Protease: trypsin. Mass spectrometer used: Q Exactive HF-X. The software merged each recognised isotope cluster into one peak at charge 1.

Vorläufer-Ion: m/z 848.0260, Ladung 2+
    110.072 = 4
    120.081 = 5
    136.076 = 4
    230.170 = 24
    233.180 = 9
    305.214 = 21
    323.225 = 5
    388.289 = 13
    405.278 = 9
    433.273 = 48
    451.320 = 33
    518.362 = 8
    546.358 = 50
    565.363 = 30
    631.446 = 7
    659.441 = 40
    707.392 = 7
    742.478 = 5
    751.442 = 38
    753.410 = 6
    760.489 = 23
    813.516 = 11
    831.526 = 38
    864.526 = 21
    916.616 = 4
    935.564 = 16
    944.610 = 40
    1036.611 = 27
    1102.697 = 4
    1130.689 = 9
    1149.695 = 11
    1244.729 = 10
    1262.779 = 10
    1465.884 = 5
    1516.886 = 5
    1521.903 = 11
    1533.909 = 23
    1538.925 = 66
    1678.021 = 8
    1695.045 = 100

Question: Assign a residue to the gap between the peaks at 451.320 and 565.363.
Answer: The peaks are 114.043 apart, matching asparagine (N) with residue mass 114.043.

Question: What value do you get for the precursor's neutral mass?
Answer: 1694.037 Da, where the mass equals 2 times (m/z − 1.00728).

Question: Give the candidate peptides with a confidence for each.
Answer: [+304.2071]-QLITALWNK[+304.2071] - 99%

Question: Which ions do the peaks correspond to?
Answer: tag ion at 305.214; a1 at 405.278; b1 at 433.273; y1 at 451.320; a2 at 518.362; b2 at 546.358; y2 at 565.363; a3 at 631.446; b3 at 659.441; b4-H2O at 742.478; y3 at 751.442; b4 at 760.489; b5-H2O at 813.516; b5 at 831.526; y4 at 864.526; a6 at 916.616; y5 at 935.564; b6 at 944.610; y6 at 1036.611; a7 at 1102.697; b7 at 1130.689; y7 at 1149.695; b8 at 1244.729; y8 at 1262.779; precursor at 1695.045